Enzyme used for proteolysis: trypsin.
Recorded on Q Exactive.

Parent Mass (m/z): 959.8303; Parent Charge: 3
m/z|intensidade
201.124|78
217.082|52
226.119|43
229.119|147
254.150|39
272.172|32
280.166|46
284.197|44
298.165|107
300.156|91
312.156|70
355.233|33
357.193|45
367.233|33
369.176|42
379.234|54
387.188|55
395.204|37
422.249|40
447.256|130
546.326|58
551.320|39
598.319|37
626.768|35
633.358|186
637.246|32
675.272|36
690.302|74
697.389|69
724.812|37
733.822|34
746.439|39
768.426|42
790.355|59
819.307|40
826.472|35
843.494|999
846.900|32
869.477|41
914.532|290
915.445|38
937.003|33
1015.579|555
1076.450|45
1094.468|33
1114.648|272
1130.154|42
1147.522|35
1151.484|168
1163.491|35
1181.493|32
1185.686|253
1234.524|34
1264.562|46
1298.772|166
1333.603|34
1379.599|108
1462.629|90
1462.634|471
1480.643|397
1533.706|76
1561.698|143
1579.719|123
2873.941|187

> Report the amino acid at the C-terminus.
K, that is, lysine.

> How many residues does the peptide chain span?
28 residues in total.

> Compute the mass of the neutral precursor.
The value is 2876.469 Da, the product of (m/z − 1.00728) and 3.

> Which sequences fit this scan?
IDASSDDDKGFLDTVIAVTAPISVSNVK
Assignment confidence: 98%
Alternatives: none in contention

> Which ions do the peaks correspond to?
a2 = 201.124 | DT internal = 217.082 | b2 = 229.119 | VIA internal = 284.197 | b3 = 300.156 | b4-H2O = 369.176 | b4 = 387.188 | y8++ = 422.249 | y4 = 447.256 | y5 = 546.326 | PISVSN internal = 598.319 | y6 = 633.358 | b13++ = 690.302 | y7 = 746.439 | b15++ = 790.355 | b8 = 819.307 | y8-NH3 = 826.472 | y8 = 843.494 | b16++ = 846.900 | y9 = 914.532 | y10 = 1015.579 | y11 = 1114.648 | b11 = 1151.484 | y12 = 1185.686 | b12 = 1264.562 | y13 = 1298.772 | b13 = 1379.599 | b14-H2O = 1462.634 | b14 = 1480.643 | b15-H2O = 1561.698 | b15 = 1579.719

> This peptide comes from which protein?
Ribophorin II (LOC112285136, A0A7I4EE22, Physcomitrium patens), residues 190 to 217.

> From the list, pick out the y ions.
y4, y5, y6, y7, y8, y9, y10, y11, y12 and y13.

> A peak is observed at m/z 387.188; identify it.
m/z 387.188 is due to b4, that is, the first 4 residues (IDAS), charge 1+.

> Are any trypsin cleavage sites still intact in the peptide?
It contains 1, located after K9.